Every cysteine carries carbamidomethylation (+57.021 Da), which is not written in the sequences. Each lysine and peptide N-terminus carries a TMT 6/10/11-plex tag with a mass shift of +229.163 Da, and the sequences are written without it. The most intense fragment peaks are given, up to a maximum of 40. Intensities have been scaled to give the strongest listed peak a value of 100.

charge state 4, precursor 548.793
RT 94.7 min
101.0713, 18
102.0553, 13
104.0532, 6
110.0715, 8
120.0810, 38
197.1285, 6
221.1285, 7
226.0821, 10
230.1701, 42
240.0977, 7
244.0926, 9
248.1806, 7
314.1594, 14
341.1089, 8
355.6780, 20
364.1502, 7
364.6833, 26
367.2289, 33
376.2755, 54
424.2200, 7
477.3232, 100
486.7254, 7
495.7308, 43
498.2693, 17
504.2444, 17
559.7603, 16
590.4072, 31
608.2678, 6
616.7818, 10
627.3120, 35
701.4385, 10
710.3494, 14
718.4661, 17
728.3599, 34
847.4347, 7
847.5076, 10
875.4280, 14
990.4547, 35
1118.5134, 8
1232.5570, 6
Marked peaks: 101.0713 [imm(Q)]; 102.0553 [imm(E)]; 104.0532 [imm(M)]; 110.0715 [imm(H)]; 120.0810 [imm(F)]; 230.1701 [whole tag]; 244.0926 [DQ internal]; 314.1594 [b3++]; 355.6780 [b4-H2O++]; 364.1502 [TFD internal]; 364.6833 [b4++]; 367.2289 [b1]; 376.2755 [y1]; 477.3232 [y2]; 486.7254 [b6-H2O++]; 495.7308 [b6++]; 498.2693 [b2]; 559.7603 [b7++]; 590.4072 [y3]; 608.2678 [b8-NH3++]; 616.7818 [b8++]; 627.3120 [b3]; 701.4385 [y4-NH3]; 710.3494 [b4-H2O]; 718.4661 [y4]; 728.3599 [b4]; 847.4347 [a5]; 847.5076 [y5]; 875.4280 [b5]; 990.4547 [b6]; 1118.5134 [b7]; 1232.5570 [b8]
Putative IDs:
#1 HMETFDQNIEQITK: 99%
Mods: only the fixed ones
Chemical formula: C90[13C]8H156N22[15N]2O30S
Matched intensity: 91%
Bond coverage: 13 of 13
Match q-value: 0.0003

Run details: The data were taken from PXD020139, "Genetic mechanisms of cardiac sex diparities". organism=Mus musculus. Digestion enzyme: trypsin. For these measurements the instrument was Q Exactive HF and fragmentation was done by HCD.